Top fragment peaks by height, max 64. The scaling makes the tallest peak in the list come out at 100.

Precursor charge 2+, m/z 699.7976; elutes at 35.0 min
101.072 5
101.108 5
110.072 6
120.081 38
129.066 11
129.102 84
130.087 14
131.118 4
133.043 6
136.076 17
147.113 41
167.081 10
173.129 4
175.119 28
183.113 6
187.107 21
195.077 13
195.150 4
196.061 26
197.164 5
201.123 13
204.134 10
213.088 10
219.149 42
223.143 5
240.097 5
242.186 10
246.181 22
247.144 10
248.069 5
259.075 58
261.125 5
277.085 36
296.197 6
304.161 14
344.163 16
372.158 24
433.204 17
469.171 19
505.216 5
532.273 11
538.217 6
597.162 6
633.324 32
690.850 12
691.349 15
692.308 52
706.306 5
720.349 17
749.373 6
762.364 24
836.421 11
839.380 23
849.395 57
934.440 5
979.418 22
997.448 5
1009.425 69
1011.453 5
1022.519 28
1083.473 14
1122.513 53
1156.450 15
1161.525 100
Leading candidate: EM(ox)IC(cam)SETVEER
Est. probability: 0.99
Next best: none close
Molecular formula: C54H91N15O24S2
Theoretical neutral mass: 1397.5803 Da
Explained intensity: 35%
Neutral mass: 1397.581 Da
Order not shown by the fragments: E1-M2
Annotation: Imm-C(cam) at 133.043; y1+ at 175.119; b2-CH4SO+ at 213.088; b2-H2O+ at 259.075; b2+ at 277.085; y2+ at 304.161; b3-H2O+ at 372.158; y3+ at 433.204; y8++ at 505.216; y4+ at 532.273; y5+ at 633.324; y6+ at 762.364; y7+ at 849.395; y8+ at 1009.425; y9+ at 1122.513

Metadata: Digestion was done with trypsin.